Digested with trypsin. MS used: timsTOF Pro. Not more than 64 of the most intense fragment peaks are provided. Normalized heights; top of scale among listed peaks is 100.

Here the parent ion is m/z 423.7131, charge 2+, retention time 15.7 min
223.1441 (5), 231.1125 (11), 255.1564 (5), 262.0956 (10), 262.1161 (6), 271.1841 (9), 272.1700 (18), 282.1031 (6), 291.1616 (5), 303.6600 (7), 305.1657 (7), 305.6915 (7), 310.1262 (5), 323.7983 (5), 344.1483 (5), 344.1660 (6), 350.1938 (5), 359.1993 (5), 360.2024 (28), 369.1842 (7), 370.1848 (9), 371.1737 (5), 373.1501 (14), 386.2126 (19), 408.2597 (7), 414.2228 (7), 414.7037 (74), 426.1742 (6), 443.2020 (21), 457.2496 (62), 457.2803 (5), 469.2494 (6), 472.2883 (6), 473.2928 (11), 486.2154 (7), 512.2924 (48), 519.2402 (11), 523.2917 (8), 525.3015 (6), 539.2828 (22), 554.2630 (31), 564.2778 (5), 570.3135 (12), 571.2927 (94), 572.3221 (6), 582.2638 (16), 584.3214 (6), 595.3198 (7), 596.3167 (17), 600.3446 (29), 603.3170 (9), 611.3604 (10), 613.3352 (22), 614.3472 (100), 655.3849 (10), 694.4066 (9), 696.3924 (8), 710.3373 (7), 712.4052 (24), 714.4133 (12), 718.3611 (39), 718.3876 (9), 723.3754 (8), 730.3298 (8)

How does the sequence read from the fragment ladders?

The precursor at m/z 423.7131, charge 2+, has a neutral mass of 845.412 Da.

y series, read from the C-terminus, beginning at water plus a proton (19.018):
y2 272.1700: +253.1522 = tentatively P + R, order unknown
y3 386.2126: +114.0426 = N
y4 457.2496: +71.0370 = A
y5 571.2927: +114.0431 = N
y6 718.3611: +147.0684 = F
MH+ - last y ion: 128.06 = Q

Reading, N- to C-terminus: QFNAN<253.1522> (unresolved stretches are given as masses).

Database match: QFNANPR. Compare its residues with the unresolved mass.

PR weighs 253.154, for the gap of 253.1522.
Its calculated mass is 845.414 Da, and the precursor gives 845.412.

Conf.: 0.99
Peak assignments:
ion	m/z
y(2)+	272.1700
y(3)-NH3+	369.1842
b(3)-NH3+	373.1501
y(3)+	386.2126
precursor-H2O++	414.7037
b(4)-H2O+	443.2020
y(4)+	457.2496
y(5)-NH3+	554.2630
y(5)+	571.2927
y(6)+	718.3611